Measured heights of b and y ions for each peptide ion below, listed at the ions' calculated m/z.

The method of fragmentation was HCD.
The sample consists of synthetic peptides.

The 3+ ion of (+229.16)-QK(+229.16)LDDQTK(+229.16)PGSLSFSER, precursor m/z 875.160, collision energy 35
1) 120.08 | 3 "imm(F)"
2) 175.12 | 63 "y1"
3) 304.16 | 4 "y2"
4) 358.23 | 21 "b1"
5) 391.19 | 4 "y3"
6) 414.79 | 3 "b3(2+)"
7) 472.30 | 16 "b4(2+)"
8) 529.82 | 24 "b5(2+)"
9) 538.26 | 7 "y4"
10) 593.85 | 5 "b6(2+)"
11) 625.29 | 10 "y5"
12) 668.87 | 9 "y10(2+)"
13) 715.49 | 15 "b2"
14) 719.40 | 8 "y11(2+)"
15) 738.38 | 5 "y6"
16) 783.43 | 35 "y12(2+)"
17) 823.00 | 20 "b8(2+)"
18) 825.41 | 5 "y7"
19) 828.57 | 6 "b3"
20) 840.94 | 24 "y13(2+)"
21) 882.43 | 12 "y8"
22) 898.45 | 4 "y14(2+)"
23) 943.60 | 47 "b4"
24) 979.48 | 100 "y9"
25) 1043.61 | 6 "b13(2+)"
26) 1058.62 | 63 "b5"
27) 1133.63 | 9 "y16(2+)"
28) 1160.66 | 7 "b15(2+)"
29) 1186.68 | 7 "b6"
30) 1225.18 | 21 "b16(2+)"
31) 1287.73 | 9 "b7"
32) 1336.74 | 7 "y10"
33) 1437.79 | 5 "y11"
34) 1565.85 | 12 "y12"
35) 1680.88 | 9 "y13"
36) 1795.90 | 4 "y14"

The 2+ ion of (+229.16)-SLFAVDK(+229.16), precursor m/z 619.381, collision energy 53
1) 317.20 | 100 "b1"
2) 376.28 | 33 "y1"
3) 430.29 | 45 "b2"
4) 491.30 | 7 "y2"
5) 577.35 | 26 "b3"
6) 590.37 | 3 "y3"
7) 648.39 | 9 "b4"
8) 661.41 | 3 "y4"
9) 862.49 | 1 "b6"

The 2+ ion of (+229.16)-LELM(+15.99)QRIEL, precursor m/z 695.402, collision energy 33
1) 132.10 | 4 "y1"
2) 261.14 | 9 "y2"
3) 343.25 | 60 "b1"
4) 374.23 | 4 "y3"
5) 459.76 | 8 "y7(2+)"
6) 472.30 | 68 "b2"
7) 508.79 | 55 "b6(2+)"
8) 530.33 | 13 "y4"
9) 565.33 | 18 "b7(2+)"
10) 585.38 | 42 "b3"
11) 629.85 | 100 "b8(2+)"
12) 658.39 | 21 "y5"
13) 732.42 | 30 "b4"
14) 805.42 | 7 "y6"
15) 860.47 | 8 "b5"
16) 918.51 | 21 "y7"
17) 1047.55 | 22 "y8"

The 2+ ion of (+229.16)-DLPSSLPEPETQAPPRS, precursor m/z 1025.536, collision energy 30
1) 345.20 | 84 "b1"
2) 359.20 | 3 "y3"
3) 456.26 | 28 "y4"
4) 458.28 | 100 "b2"
5) 527.29 | 8 "y5"
6) 555.33 | 6 "b3"
7) 604.80 | 1 "y11(2+)"
8) 642.37 | 9 "b4"
9) 655.35 | 2 "y6"
10) 729.40 | 27 "b5"
11) 756.40 | 16 "y7"
12) 796.90 | 3 "y15(2+)"
13) 842.48 | 43 "b6"
14) 853.44 | 3 "y16(2+)"
15) 939.53 | 1 "b7"
16) 973.02 | 9 "b16(2+)"
17) 982.50 | 43 "y9"
18) 1068.58 | 21 "b8"
19) 1111.54 | 2 "y10"
20) 1208.59 | 50 "y11"
21) 1294.67 | 4 "b10"
22) 1321.67 | 6 "y12"
23) 1408.71 | 4 "y13"
24) 1495.74 | 4 "y14"
25) 1523.78 | 2 "b12"
26) 1592.79 | 35 "y15"
27) 1594.82 | 8 "b13"
28) 1705.88 | 8 "y16"

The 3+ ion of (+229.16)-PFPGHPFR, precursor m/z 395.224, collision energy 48
1) 175.12 | 100 "y1"
2) 210.12 | 3 "y3(2+)"
3) 322.19 | 27 "y2"
4) 327.22 | 10 "b1"
5) 419.24 | 39 "y3"
6) 474.29 | 61 "b2"
7) 556.30 | 1 "y4"
8) 571.34 | 3 "b3"
9) 613.32 | 2 "y5"
10) 628.37 | 7 "b4"
11) 710.37 | 2 "y6"

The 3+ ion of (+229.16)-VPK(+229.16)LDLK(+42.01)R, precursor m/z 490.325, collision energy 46
1) 175.12 | 95 "y1"
2) 329.24 | 86 "b1"
3) 345.22 | 12 "y2"
4) 392.28 | 20 "b3(2+)"
5) 426.29 | 5 "b2"
6) 448.82 | 7 "b4(2+)"
7) 458.31 | 100 "y3"
8) 506.33 | 95 "b5(2+)"
9) 522.34 | 5 "y6(2+)"
10) 562.88 | 3 "b6(2+)"
11) 570.87 | 76 "y7(2+)"
12) 573.34 | 15 "y4"
13) 647.93 | 2 "b7(2+)"
14) 686.42 | 15 "y5"
15) 1140.73 | 9 "y7"

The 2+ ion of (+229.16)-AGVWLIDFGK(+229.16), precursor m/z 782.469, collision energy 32
1) 301.21 | 28 "b1"
2) 358.23 | 23 "b2"
3) 376.28 | 24 "y1"
4) 433.30 | 30 "y2"
5) 457.30 | 71 "b3"
6) 580.37 | 100 "y3"
7) 643.38 | 48 "b4"
8) 695.39 | 50 "y4"
9) 756.46 | 52 "b5"
10) 808.48 | 49 "y5"
11) 869.54 | 29 "b6"
12) 921.56 | 34 "y6"
13) 984.57 | 73 "b7"
14) 1107.64 | 46 "y7"
15) 1131.64 | 9 "b8"
16) 1206.71 | 13 "y8"
17) 1263.73 | 18 "y9"

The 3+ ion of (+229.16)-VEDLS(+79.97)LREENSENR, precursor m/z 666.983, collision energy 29
1) 175.12 | 32 "y1"
2) 289.16 | 52 "y2"
3) 329.24 | 10 "b1"
4) 458.28 | 7 "b2"
5) 505.24 | 4 "y4"
6) 517.24 | 7 "y8(2+)"
7) 573.31 | 100 "b3"
8) 573.78 | 52 "y9(2+)"
9) 686.39 | 5 "b4"
10) 748.32 | 4 "y6"
11) 877.36 | 8 "y7"

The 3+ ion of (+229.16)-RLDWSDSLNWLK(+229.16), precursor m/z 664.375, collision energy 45
1) 193.64 | 11 "b1(2+)"
2) 250.18 | 3 "b2(2+)"
3) 307.69 | 93 "b3(2+)"
4) 376.28 | 100 "y1"
5) 386.27 | 14 "b1"
6) 400.73 | 4 "b4(2+)"
7) 444.25 | 8 "b5(2+)"
8) 489.36 | 72 "y2"
9) 499.36 | 6 "b2"
10) 501.76 | 69 "b6(2+)"
11) 545.28 | 14 "b7(2+)"
12) 601.82 | 3 "b8(2+)"
13) 614.38 | 36 "b3"
14) 658.84 | 3 "b9(2+)"
15) 675.44 | 17 "y3"
16) 789.48 | 10 "y4"
17) 800.46 | 6 "b4"
18) 887.49 | 3 "b5"
19) 989.60 | 2 "y6"
20) 1002.52 | 36 "b6"
21) 1089.55 | 8 "b7"
22) 1202.64 | 2 "b8"
23) 1316.68 | 8 "b9"

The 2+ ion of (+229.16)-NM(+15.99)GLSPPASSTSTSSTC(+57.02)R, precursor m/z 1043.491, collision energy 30
1) 175.12 | 7 "y1"
2) 335.15 | 3 "y2"
3) 344.21 | 17 "b1"
4) 436.20 | 2 "y3"
5) 491.25 | 7 "b2"
6) 523.23 | 3 "y4"
7) 548.27 | 4 "b3"
8) 610.26 | 6 "y5"
9) 621.27 | 2 "y12(2+)"
10) 661.35 | 21 "b4"
11) 669.80 | 10 "y13(2+)"
12) 711.31 | 3 "y6"
13) 748.39 | 44 "b5"
14) 798.34 | 7 "y7"
15) 899.39 | 4 "y8"
16) 986.42 | 7 "y9"
17) 1013.53 | 3 "b8"
18) 1073.45 | 9 "y10"
19) 1100.56 | 2 "b9"
20) 1144.49 | 4 "y11"
21) 1187.59 | 1 "b10"
22) 1241.54 | 17 "y12"
23) 1288.64 | 2 "b11"
24) 1338.60 | 100 "y13"
25) 1425.63 | 36 "y14"
26) 1538.71 | 5 "y15"
27) 1563.75 | 1 "b14"
28) 1595.73 | 14 "y16"
29) 1650.78 | 1 "b15"
30) 1742.77 | 2 "y17"
31) 1911.86 | 2 "b17"

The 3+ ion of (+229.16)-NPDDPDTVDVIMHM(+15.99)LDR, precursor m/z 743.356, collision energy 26
1) 175.12 | 27 "y1"
2) 344.17 | 11 "y5(2+)"
3) 344.21 | 16 "b1"
4) 403.23 | 5 "y3"
5) 409.69 | 13 "y6(2+)"
6) 466.23 | 16 "y7(2+)"
7) 515.76 | 27 "y8(2+)"
8) 550.27 | 16 "y4"
9) 556.29 | 14 "b3"
10) 573.28 | 16 "y9(2+)"
11) 622.81 | 12 "y10(2+)"
12) 671.32 | 100 "b4"
13) 673.33 | 18 "y11(2+)"
14) 687.32 | 46 "y5"
15) 779.37 | 44 "y13(2+)"
16) 818.36 | 52 "y6"
17) 836.89 | 4 "y14(2+)"
18) 883.40 | 36 "b6"
19) 931.45 | 41 "y7"
20) 984.45 | 24 "b7"
21) 1027.47 | 19 "b16(2+)"
22) 1030.52 | 11 "y8"
23) 1083.52 | 9 "b8"
24) 1145.54 | 28 "y9"
25) 1198.54 | 40 "b9"
26) 1297.61 | 16 "b10"
27) 1410.69 | 7 "b11"